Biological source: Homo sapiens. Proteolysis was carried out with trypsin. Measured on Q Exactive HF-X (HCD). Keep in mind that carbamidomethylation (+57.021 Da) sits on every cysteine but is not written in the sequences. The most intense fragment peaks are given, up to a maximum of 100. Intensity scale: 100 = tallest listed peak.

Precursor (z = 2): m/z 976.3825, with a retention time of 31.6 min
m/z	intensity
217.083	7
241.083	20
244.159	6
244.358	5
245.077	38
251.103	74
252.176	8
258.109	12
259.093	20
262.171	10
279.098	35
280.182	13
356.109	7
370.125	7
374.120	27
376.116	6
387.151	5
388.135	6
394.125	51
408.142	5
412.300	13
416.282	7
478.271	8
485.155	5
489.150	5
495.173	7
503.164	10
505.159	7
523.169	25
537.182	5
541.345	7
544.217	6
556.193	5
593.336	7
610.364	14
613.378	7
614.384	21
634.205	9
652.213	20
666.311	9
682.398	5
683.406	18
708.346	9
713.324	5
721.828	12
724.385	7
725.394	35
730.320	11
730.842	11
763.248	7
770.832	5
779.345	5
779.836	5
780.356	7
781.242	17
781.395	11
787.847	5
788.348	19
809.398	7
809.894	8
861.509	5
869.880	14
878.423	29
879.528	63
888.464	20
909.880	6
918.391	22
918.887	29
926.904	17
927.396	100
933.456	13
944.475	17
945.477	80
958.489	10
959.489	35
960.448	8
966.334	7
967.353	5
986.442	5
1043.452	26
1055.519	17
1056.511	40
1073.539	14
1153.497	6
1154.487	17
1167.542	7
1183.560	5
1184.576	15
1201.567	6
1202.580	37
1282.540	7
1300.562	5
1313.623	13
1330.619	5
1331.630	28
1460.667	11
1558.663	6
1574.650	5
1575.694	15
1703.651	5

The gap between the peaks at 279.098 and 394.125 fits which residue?
Gap: 115.027 | Match: aspartate (D) | Residue mass: 115.027

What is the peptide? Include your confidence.
  DYDEEEQGYDS(ph)EK(+4)EK(+4), 0.99

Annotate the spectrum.
217.08,int DE-CO
241.08,int EE-H2O
245.08,int DE
251.10,a2
258.11,int EQ
259.09,int EE
262.17,y2-H2O
279.10,b2
280.18,y2
356.11,int DEE-H2O
370.13,int EEE-H2O
374.12,int DEE
376.12,b3-H2O
387.15,int EEQ
388.14,int EEE
394.13,b3
408.14,int YDE
412.30,y3
495.17,a4
503.16,int DEEE
505.16,b4-H2O
523.17,b4
537.18,int YDEE
541.35,y4
610.36,y5-H3PO4
634.21,b5-H2O
652.21,b5
666.31,y11-H3PO4²⁺
708.35,y5
725.39,y6-H3PO4
730.84,y12-H3PO4²⁺
763.25,b6-H2O
770.83,y12-H2O²⁺
779.84,y12²⁺
788.35,y13-H3PO4²⁺
869.88,y14-H3PO4²⁺
888.46,y7-H3PO4
909.88,y14-H2O²⁺
918.89,y14²⁺
927.40,precursor-H3PO4²⁺
945.48,y8-H3PO4
966.33,b8
986.44,y7
1043.45,y8
1073.54,y9-H3PO4
1153.50,y9-H2O
1154.49,y9-NH3
1202.58,y10-H3PO4
1282.54,y10-H2O
1300.56,y10
1331.63,y11-H3PO4
1460.67,y12-H3PO4
1558.66,y12
1575.69,y13-H3PO4
1703.65,b14-H3PO4

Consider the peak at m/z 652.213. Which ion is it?
m/z 652.213 is identified as b5, representing the first 5 residues (DYDEE), charge 1+.

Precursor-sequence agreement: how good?
Compared with the calculated m/z (976.3821), the error amounts to +0.5 ppm.

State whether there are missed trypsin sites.
None.